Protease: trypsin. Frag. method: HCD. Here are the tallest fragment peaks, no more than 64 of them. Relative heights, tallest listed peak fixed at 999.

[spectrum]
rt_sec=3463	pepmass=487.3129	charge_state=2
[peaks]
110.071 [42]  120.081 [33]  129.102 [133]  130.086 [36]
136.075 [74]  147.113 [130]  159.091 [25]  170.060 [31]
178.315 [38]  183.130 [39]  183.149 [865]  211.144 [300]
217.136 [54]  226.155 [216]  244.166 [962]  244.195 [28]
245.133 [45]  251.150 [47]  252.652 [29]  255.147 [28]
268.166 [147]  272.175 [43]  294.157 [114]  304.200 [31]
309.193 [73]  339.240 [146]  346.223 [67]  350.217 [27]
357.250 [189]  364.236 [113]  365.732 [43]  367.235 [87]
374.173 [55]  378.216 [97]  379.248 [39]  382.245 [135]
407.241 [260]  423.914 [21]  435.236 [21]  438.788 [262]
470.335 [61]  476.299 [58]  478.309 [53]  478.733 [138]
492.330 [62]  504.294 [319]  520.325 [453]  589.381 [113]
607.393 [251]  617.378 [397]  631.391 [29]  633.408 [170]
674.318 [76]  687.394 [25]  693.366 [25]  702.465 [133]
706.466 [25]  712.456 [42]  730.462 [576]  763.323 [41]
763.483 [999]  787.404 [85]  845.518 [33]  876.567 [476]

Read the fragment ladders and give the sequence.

A precursor at m/z 487.3129 with charge 2+ means a neutral mass of 972.611 Da.

y series, reading in from the C-terminus, initial value water plus a proton (19.018):
y1 147.113: +128.095 = K
y2 244.166: +97.053 = P
y3 357.250: +113.084 = L/I
y4 470.335: +113.085 = L/I
y5 607.393: +137.058 = H
y6 706.466: +99.073 = V
y7 763.483: +57.017 = G
y8 876.567: +113.084 = L/I
Gap from the last y ion to MH+: 97.05 = P

b ions, from the N-terminus, starting at a proton (1.007):
b2 211.144: +210.137 = a mass that would fit L/I + P
b3 268.166: +57.022 = G
b4 367.235: +99.069 = V
b5 504.294: +137.059 = H
b6 617.378: +113.084 = L/I
b7 730.462: +113.084 = L/I
Whole peptide (MH+, less water) minus the last b ion: 225.15 = a mass that would fit K + P

Record: peptide PLGVHILPK, matched; mass 972.612 Da, calculated. Caveat: nothing in these steps tells L from I.

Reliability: 99%
Peak labels: imm. H at 110.071, y1-H2O+ at 129.102, y1-NH3+ at 130.086, y1+ at 147.113, a2+ at 183.149, b2+ at 211.144, y2-H2O+ at 226.155, y2+ at 244.166, HI internal at 251.150, b5++ at 252.652, b3+ at 268.166, GVH internal at 294.157, y5++ at 304.200, b6++ at 309.193, y3-H2O+ at 339.240, VHI internal at 350.217, y3+ at 357.250, HIL internal at 364.236, b7++ at 365.732, b4+ at 367.235, y7++ at 382.245, LGVH internal at 407.241, y8++ at 438.788, y4+ at 470.335, a5+ at 476.299, prec-H2O++ at 478.309, b5+ at 504.294, a6+ at 589.381, y5+ at 607.393, b6+ at 617.378, a7+ at 702.465, y6+ at 706.466, b7-H2O+ at 712.456, b7+ at 730.462, y7+ at 763.483, y8+ at 876.567